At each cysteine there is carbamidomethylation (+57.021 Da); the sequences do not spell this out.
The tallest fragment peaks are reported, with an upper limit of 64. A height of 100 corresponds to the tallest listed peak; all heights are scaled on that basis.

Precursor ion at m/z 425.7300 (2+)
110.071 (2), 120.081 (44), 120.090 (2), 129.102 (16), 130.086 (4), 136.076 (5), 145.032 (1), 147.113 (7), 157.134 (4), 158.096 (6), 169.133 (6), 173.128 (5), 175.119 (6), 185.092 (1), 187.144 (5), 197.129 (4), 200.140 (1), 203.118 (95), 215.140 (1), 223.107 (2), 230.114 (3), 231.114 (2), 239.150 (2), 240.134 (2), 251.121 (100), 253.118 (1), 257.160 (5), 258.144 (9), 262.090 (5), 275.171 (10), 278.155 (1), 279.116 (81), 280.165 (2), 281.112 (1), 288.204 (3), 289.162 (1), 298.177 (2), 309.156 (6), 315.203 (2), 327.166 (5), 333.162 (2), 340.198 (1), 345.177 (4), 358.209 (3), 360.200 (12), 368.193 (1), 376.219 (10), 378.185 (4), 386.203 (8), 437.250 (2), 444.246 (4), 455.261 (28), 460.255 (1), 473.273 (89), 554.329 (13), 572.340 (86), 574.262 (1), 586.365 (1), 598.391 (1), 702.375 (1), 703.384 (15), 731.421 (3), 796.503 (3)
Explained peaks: 251.12 a2 | 473.27 y4 | 572.34 y5 | 279.12 b2 | 120.08 Imm-F | 455.26 y4-18 | 129.10 y1-18 | 703.38 y6 | 554.33 y5-18 | 376.22 y3 | 275.17 y2 | 258.14 y2-17 | 147.11 y1 | 309.16 PTQ-18 internal | 169.13 VP-28 internal | 257.16 y2-18 | 327.17 PTQ internal | 378.19 b3 | 130.09 y1-17 | 197.13 VP internal | 230.11 TQ internal | 358.21 y3-18 | 280.17 VPT-18 internal | 298.18 VPT internal
Likeliest peptide: FMVPTQK (confidence 0.99)
PTMs: none; Elemental formula: C39H63N9O10S; Error: +4.2 ppm; Source protein: Transcription factor AP-4 (TFAP4, Q01664); Residues: 4-10; Neutral mass: 849.445 Da

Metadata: Species of origin: Homo sapiens. Peptides were fragmented with HCD.